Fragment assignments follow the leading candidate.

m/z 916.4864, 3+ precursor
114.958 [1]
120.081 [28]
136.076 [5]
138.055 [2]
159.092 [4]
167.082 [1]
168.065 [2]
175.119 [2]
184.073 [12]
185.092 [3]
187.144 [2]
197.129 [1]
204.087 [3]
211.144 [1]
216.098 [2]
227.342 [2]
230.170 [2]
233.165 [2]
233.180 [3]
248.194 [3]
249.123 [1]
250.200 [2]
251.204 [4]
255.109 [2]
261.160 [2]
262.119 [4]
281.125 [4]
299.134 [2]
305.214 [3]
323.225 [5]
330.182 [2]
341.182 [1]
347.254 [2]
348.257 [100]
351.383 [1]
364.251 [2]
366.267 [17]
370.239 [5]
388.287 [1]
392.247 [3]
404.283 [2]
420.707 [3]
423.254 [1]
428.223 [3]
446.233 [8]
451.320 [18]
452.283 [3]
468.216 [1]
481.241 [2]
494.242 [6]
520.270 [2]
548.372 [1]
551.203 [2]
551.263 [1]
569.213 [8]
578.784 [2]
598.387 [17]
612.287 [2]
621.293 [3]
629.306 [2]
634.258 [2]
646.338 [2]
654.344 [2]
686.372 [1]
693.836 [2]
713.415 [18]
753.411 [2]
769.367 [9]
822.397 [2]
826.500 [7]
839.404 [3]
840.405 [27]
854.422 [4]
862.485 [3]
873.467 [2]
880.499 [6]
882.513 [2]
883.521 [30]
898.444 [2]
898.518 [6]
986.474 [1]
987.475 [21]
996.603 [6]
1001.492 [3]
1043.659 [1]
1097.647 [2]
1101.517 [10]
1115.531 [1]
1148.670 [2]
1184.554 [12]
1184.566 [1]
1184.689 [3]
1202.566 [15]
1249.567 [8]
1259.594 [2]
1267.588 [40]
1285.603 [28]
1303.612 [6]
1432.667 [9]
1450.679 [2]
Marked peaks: 451.32 = y1; 598.39 = y2; 713.42 = y3; 826.50 = y4; 883.52 = y5; 996.60 = y6; 1097.65 = y7; 1184.69 = y8; 452.28 = b1; 654.34 = b3; 769.37 = b4; 840.41 = b5; 987.48 = b6; 1101.52 = b7; 1202.57 = b8; 1303.61 = b9; 1450.68 = b10; 822.40 = b5-H2O; 1184.55 = b8-H2O; 1285.60 = b9-H2O; 1432.67 = b10-H2O; 216.10 = int NT; 233.17 = int FI-CO; 249.12 = int TF; 261.16 = int FI; 262.12 = int FN; 120.08 = imm. F; 305.21 = intact tag
Hits:
- (tmtpro)-FSDDAFNTTFISTIGIDFK(tmtpro) [0.99]
Elemental formula: C115[13C]14H193N23[15N]4O38
Theoretical neutral mass: 2746.4351 Da
Precursor mass error: +0.8 ppm
Share of listed intensity explained: 45%
Bond coverage: 17 of 18
Protein: small monomeric GTPase (Rab10, M0R717)
Location: 29-47
Observed mass: 2746.437 Da

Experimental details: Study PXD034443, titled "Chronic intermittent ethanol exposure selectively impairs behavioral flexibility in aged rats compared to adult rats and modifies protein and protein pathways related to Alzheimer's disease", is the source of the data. Material from Rattus norvegicus was analysed. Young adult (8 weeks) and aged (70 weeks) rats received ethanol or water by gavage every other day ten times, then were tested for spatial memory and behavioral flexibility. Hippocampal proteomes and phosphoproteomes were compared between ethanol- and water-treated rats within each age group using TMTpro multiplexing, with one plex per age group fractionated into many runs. Sample conditions: material: hippocampus; time: aged (70 weeks old at start); tmt mix: ethanol gavage and water gavage rats; fraction: 10. Proteolysis: trypsin. Spectra from Q Exactive HF.